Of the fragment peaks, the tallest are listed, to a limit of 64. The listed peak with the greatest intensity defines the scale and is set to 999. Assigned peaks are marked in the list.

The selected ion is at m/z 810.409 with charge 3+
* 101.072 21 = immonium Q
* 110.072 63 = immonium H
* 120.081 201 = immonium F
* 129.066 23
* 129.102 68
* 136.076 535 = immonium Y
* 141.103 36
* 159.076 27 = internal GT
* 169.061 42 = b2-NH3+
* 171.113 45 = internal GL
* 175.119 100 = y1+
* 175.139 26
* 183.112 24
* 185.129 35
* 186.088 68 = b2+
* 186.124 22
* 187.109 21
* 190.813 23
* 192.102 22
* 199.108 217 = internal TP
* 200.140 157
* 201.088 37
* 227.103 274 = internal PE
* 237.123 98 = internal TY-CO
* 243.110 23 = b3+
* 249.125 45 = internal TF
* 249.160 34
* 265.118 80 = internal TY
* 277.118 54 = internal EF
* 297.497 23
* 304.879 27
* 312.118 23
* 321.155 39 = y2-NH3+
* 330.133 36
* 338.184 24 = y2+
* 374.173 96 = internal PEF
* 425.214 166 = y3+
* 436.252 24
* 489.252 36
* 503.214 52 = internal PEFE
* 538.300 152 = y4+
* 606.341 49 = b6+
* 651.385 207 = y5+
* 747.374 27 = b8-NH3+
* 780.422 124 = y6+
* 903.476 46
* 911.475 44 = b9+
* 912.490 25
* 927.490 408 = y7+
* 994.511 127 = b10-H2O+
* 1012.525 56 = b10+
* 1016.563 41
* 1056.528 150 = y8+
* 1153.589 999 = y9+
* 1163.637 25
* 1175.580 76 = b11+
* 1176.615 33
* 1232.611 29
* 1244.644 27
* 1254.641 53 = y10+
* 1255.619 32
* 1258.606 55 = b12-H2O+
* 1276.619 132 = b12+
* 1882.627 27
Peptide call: GQGLLHGTFTYTPEFELLSYR
Conf.: confident
PTMs: none | Monoisotopic mass: 2428.2063 Da | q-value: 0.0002 | Observed mass: 2428.205 Da | Order not shown by the fragments: G1-Q2, L4-H6, G7-F9

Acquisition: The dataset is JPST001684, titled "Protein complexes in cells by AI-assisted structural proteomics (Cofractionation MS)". Sample: Bacillus subtilis subsp. subtilis str. 168. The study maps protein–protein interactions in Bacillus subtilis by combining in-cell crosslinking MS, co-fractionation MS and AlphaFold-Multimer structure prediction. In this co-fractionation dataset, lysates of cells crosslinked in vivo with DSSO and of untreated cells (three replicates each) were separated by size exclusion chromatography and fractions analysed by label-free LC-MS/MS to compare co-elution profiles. Recorded for this sample: strain: 168. Digest: trypsin. What were the spectra measured on? Q Exactive.